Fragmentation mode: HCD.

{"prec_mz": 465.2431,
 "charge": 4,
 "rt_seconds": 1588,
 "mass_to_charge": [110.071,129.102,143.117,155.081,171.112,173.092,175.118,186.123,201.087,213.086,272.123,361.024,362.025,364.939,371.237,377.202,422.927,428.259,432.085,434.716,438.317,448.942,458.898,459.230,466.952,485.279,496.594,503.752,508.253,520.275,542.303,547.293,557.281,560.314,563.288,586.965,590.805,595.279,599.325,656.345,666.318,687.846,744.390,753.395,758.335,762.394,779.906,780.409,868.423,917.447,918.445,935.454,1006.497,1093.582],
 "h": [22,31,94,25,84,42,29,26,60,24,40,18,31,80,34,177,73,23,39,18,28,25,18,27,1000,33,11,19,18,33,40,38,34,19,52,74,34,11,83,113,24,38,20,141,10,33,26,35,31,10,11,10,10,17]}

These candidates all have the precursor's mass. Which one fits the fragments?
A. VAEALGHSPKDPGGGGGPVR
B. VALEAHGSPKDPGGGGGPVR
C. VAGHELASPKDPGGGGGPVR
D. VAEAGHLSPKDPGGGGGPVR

Result: A, VAEALGHSPKDPGGGGGPVR.

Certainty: very high
Assigned peaks: 110.071 -> immonium H, 143.117 -> a2, 155.081 -> internal PG, 171.112 -> b2, 173.092 -> internal AE-CO, 175.118 -> y1, 186.123 -> y3++, 201.087 -> internal AE, 213.086 -> internal DP, 272.123 -> internal AEA, 371.237 -> y3, 377.202 -> y9++, 428.259 -> y4, 434.716 -> y10++, 458.898 -> y15+++, 459.230 -> y15+++ isotope, 485.279 -> y5, 496.594 -> y16+++, 520.275 -> y17+++, 542.303 -> y6, 547.293 -> y12++, 563.288 -> y18+++, 586.965 -> y19+++, 590.805 -> y13++, 599.325 -> y7, 656.345 -> y8, 687.846 -> y15++, 744.390 -> y16++, 753.395 -> y9, 779.906 -> y17++, 780.409 -> y17++ isotope, 868.423 -> y10, 1093.582 -> y12